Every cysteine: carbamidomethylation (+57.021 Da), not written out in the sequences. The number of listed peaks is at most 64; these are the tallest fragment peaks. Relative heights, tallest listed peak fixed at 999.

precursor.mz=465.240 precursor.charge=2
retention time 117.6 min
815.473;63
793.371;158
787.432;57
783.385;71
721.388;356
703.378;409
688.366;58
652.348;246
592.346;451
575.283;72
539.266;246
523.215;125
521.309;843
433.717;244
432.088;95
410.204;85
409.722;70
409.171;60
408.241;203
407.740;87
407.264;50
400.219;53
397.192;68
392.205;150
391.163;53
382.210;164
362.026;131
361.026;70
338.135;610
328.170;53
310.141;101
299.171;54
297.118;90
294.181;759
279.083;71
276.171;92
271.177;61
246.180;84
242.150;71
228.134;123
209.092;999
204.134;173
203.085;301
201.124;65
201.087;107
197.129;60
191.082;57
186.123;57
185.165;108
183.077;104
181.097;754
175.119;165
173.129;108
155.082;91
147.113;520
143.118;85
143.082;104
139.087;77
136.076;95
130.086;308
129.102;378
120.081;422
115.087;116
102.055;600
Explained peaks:
102.06  imm. E
120.08  imm. F
129.10  y1-18
130.09  y1-17
147.11  y1
181.10  a2
183.08  internal-EA-18
191.08  b2-18
201.09  internal-EA
209.09  b2
228.13  internal-GGI
276.17  y2-18
294.18  y2
299.17  internal-AGGI
310.14  a3
338.14  b3
391.16  b4-18
407.26  y3
409.17  b4
409.72  y8(2+)
521.31  y5
523.22  b6
592.35  y6
703.38  y7-18
721.39  y7
Proposed sequence: [Gln->pyro-Glu]-QPEAGGIFK
Conf.: very strong
Modifications: cyclisation to pyroglutamate on the N-terminus | Molecular formula: C43H64N10O13 | Share of listed intensity explained: 66% | Cleavages seen: 7 of 8 | Taxon: Homo sapiens | Observed mass: 928.465 Da | Order not shown by the fragments: none

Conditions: Source organism: Homo sapiens. Sample conditions: method: Q Exactive, LC-MS/MS. Proteolysis: trypsin. The method of fragmentation was HCD.